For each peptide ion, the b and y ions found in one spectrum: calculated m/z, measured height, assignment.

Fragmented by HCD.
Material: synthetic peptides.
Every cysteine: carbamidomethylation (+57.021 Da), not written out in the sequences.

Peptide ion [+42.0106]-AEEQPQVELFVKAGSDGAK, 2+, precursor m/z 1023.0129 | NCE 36
147.113 22 <y1>
218.150 10 <y2>
243.098 100 <b2>
275.171 44 <y3>
372.140 73 <b3>
390.198 33 <y4>
477.230 14 <y5>
490.264 3 <y10^2+>
500.199 9 <b4>
534.252 46 <y6>
605.289 77 <y7>
660.862 5 <y13^2+>
724.891 4 <y14^2+>
733.384 70 <y8>
756.391 4 <b13^2+>
773.417 23 <y15^2+>
824.378 5 <b7>
832.452 44 <y9>
979.521 46 <y10>
1092.605 32 <y11>
1221.647 32 <y12>
1320.716 26 <y13>
1448.774 4 <y14>
1545.827 30 <y15>

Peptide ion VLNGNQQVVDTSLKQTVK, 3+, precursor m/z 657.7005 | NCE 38
147.113 80 <y1>
213.160 99 <b2>
246.181 24 <y2>
327.203 12 <b3>
347.229 26 <y3>
402.253 7 <y7^2+>
452.777 24 <y8^2+>
475.287 59 <y4>
498.267 20 <b5>
510.290 20 <y9^2+>
559.824 23 <y10^2+>
603.382 68 <y5>
609.359 8 <y11^2+>
626.326 11 <b6>
716.466 30 <y6>
803.499 24 <y7>
904.546 62 <y8>
1019.573 97 <y9>
1118.642 100 <y10>
1217.710 49 <y11>
1345.769 8 <y12>

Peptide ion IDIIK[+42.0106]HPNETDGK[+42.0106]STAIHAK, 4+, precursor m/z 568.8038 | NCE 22
147.113 4 <y1>
218.150 1 <y2>
229.118 36 <b2>
320.692 2 <y6^2+>
342.202 9 <b3>
355.209 5 <y3>
364.208 8 <y7^2+>
455.286 1 <b4>
468.293 5 <y4>
477.772 5 <y9^2+>
504.255 6 <y14^3+>
515.935 5 <b13^3+>
535.285 1 <y10^2+>
539.330 8 <y5>
544.946 2 <b14^3+>
549.941 8 <y15^3+>
606.643 21 <y16^3+>
625.392 1 <b5>
640.378 11 <y6>
644.338 39 <y17^3+>
659.836 5 <b11^2+>
682.032 100 <y18^3+>
688.346 6 <b12^2+>
720.375 61 <y19^3+>
727.410 24 <y7>
755.878 4 <y14^2+>
762.451 2 <b6>
773.399 5 <b13^2+>
824.408 4 <y15^2+>

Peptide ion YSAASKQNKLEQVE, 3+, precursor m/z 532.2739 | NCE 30
148.060 86 <y1>
247.129 34 <y2>
251.103 66 <b2>
322.140 13 <b3>
375.187 7 <y3>
393.177 8 <b4>
546.296 11 <b10^2+>
558.306 6 <y9^2+>
601.822 16 <y10^2+>
610.817 11 <b11^2+>
637.341 36 <y11^2+>
672.859 75 <y12^2+>
674.846 39 <b12^2+>
716.376 100 <y13^2+>
724.381 9 <b13^2+>
745.409 5 <y6>
850.405 9 <b8>
859.452 8 <y7>
987.511 9 <y8>

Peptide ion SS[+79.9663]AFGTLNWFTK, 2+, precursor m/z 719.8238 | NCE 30
147.113 8 <y1>
248.160 13 <y2>
255.038 13 <b2>
326.075 57 <b3>
395.229 16 <y3>
473.143 2 <b4>
557.290 10 <y9^2+>
581.308 14 <y4>
695.351 21 <y5>
808.435 21 <y6>
909.483 19 <y7>
966.504 88 <y8>
1113.573 100 <y9>
1184.610 4 <y10>

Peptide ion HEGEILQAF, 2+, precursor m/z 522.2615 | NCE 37
166.086 90 <y1>
237.123 20 <y2>
267.109 27 <b2>
324.130 4 <b3>
340.174 3 <b6^2+>
365.182 3 <y3>
439.722 1 <b8^2+>
453.173 57 <b4>
566.257 100 <b5>
679.341 48 <b6>
807.400 13 <b7>
878.437 4 <b8>

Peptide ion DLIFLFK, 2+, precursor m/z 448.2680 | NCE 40
147.113 100 <y1>
229.118 42 <b2>
294.181 91 <y2>
342.202 9 <b3>
407.265 26 <y3>
489.271 2 <b4>
554.334 29 <y4>
667.418 10 <y5>